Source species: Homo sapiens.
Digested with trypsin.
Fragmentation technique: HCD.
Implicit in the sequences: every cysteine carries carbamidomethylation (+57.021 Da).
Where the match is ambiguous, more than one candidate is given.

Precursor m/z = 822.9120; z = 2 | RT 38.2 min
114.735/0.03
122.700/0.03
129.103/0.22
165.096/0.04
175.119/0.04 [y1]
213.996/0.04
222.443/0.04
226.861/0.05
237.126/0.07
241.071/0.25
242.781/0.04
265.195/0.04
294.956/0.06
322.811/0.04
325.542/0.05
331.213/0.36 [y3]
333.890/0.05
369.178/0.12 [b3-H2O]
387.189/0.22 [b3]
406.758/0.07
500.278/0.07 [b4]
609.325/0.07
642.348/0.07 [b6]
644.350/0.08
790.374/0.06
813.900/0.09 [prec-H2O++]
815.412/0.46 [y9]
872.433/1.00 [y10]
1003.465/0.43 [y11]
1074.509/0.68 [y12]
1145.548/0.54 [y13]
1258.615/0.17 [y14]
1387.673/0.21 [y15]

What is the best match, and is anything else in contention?
1) (ac)-SKELAAMGPGASGDGVR [99%]

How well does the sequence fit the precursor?
Taking 822.9041 as the calculated m/z, the error equals +9.6 ppm.

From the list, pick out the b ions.
b3, b4 and b6.

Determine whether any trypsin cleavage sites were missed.
Number missed: 1, directly after K2.

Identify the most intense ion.
m/z 872.433, ion y10, the last 10 residues (GPGASGDGVR), charge 1+.